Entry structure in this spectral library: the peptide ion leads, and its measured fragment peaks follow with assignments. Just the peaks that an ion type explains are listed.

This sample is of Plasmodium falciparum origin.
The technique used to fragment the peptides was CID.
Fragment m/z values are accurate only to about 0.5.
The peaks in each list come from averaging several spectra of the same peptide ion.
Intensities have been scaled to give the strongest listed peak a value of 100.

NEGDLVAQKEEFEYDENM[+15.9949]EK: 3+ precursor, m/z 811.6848
537.28 27 y(4)+
628.29 34 b(6)+
666.36 44 y(5)+
667.45 24 y(5)+ isotope
681.04 38 b(12)++
739.96 18 y(11)++
745.36 55 b(13)++
803.74 42 y(12)++
827.08 78 b(14)++
903.81 100 y(14)++
944.26 50 y(7)+
949.24 50 b(16)++
952.77 55 y(15)++
1073.30 33 y(8)+
1074.26 21 y(8)+ isotope
1095.78 63 y(18)++
1144.24 59 b(19)++
Chance of being right: 0.99

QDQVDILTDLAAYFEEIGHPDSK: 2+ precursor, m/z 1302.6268
569.28 61 b(5)-NH3+
640.48 31 y(6)+
682.41 54 b(6)-NH3+
753.54 16 y(7)+
795.51 30 b(7)-NH3+
882.53 23 y(8)+
1010.34 33 y(18)++
1011.58 51 y(9)+
1158.68 71 y(10)+
1159.68 53 y(10)+ isotope
1195.64 53 b(11)-NH3+
1196.59 18 b(11)-NH3+ isotope
1321.71 71 y(11)+
1322.80 31 y(11)+ isotope
1392.74 100 y(12)+
1393.71 50 y(12)+ isotope
1445.66 8 y(13)-H2O+
1463.77 77 y(13)+
1464.79 49 y(13)+ isotope
1576.81 68 y(14)+
1577.83 57 y(14)+ isotope
1691.85 38 y(15)+
1693.02 25 y(15)+ isotope
1793.05 67 y(16)+
1793.93 45 y(16)+ isotope
1905.99 60 y(17)+
1907.05 41 y(17)+ isotope
1947.13 9 b(17)-H2O+
Chance of being right: 0.99